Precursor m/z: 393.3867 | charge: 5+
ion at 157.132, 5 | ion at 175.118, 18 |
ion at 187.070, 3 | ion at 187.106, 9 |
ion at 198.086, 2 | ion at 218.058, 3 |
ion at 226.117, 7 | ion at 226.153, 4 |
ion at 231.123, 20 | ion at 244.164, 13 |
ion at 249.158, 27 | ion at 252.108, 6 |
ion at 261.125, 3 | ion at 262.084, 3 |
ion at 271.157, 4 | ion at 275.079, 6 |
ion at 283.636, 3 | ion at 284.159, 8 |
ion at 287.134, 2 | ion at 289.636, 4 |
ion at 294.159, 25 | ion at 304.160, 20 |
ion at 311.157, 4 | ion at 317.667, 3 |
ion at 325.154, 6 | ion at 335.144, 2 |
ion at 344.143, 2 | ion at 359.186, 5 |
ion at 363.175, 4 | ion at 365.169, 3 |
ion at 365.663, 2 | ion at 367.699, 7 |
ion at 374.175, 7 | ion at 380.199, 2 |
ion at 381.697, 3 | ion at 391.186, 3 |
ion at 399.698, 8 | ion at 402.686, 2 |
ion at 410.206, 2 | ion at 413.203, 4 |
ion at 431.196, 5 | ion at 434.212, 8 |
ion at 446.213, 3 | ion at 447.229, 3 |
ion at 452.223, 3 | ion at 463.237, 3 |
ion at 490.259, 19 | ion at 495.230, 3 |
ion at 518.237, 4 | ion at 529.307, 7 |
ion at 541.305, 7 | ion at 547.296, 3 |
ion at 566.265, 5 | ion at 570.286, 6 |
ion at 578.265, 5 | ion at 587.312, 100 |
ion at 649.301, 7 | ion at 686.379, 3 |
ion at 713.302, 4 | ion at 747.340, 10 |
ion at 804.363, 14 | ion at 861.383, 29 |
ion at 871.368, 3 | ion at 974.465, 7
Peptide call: YIADKHNM(+15.99)LGGC(+57.02)PK(+58.01)ER [70%] / YIADKH(+15.99)NMLGGC(+57.02)PK(+58.01)ER [5%]
The site of the modification is ambiguous.
Peak labels for the leading candidate:
ion at 157.132, 5 = n/a | ion at 175.118, 18 = y1 |
ion at 187.070, 3 = int AD | ion at 187.106, 9 = n/a |
ion at 198.086, 2 = n/a | ion at 218.058, 3 = int GC(+57.02) |
ion at 226.117, 7 = n/a | ion at 226.153, 4 = n/a |
ion at 231.123, 20 = n/a | ion at 244.164, 13 = n/a |
ion at 249.158, 27 = a2 | ion at 252.108, 6 = int HN |
ion at 261.125, 3 = int M(+15.99)L | ion at 262.084, 3 = int NM(+15.99) |
ion at 271.157, 4 = n/a | ion at 275.079, 6 = int GGC(+57.02) |
ion at 283.636, 3 = n/a | ion at 284.159, 8 = int PK(+58.01) |
ion at 287.134, 2 = y2-NH3 | ion at 289.636, 4 = n/a |
ion at 294.159, 25 = y4++ | ion at 304.160, 20 = y2 |
ion at 311.157, 4 = n/a | ion at 317.667, 3 = n/a |
ion at 325.154, 6 = n/a | ion at 335.144, 2 = n/a |
ion at 344.143, 2 = n/a | ion at 359.186, 5 = n/a |
ion at 363.175, 4 = n/a | ion at 365.169, 3 = y5-H2O++ |
ion at 365.663, 2 = y5-NH3++ | ion at 367.699, 7 = n/a |
ion at 374.175, 7 = y5++ | ion at 380.199, 2 = n/a |
ion at 381.697, 3 = n/a | ion at 391.186, 3 = n/a |
ion at 399.698, 8 = n/a | ion at 402.686, 2 = y6++ |
ion at 410.206, 2 = n/a | ion at 413.203, 4 = int PK(+58.01)E |
ion at 431.196, 5 = y7++ | ion at 434.212, 8 = n/a |
ion at 446.213, 3 = n/a | ion at 447.229, 3 = n/a |
ion at 452.223, 3 = int ADKH | ion at 463.237, 3 = n/a |
ion at 490.259, 19 = y3 | ion at 495.230, 3 = b8++ |
ion at 518.237, 4 = n/a | ion at 529.307, 7 = n/a |
ion at 541.305, 7 = n/a | ion at 547.296, 3 = n/a |
ion at 566.265, 5 = n/a | ion at 570.286, 6 = y4-NH3 |
ion at 578.265, 5 = n/a | ion at 587.312, 100 = y4 |
ion at 649.301, 7 = n/a | ion at 686.379, 3 = n/a |
ion at 713.302, 4 = n/a | ion at 747.340, 10 = y5 |
ion at 804.363, 14 = y6 | ion at 861.383, 29 = y7 |
ion at 871.368, 3 = n/a | ion at 974.465, 7 = y8

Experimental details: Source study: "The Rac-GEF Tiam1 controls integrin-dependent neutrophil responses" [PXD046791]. The sample analysed here came from Mus musculus. Digestion was done with trypsin. Mass spectrometer Orbitrap Fusion Lumos, fragmentation HCD.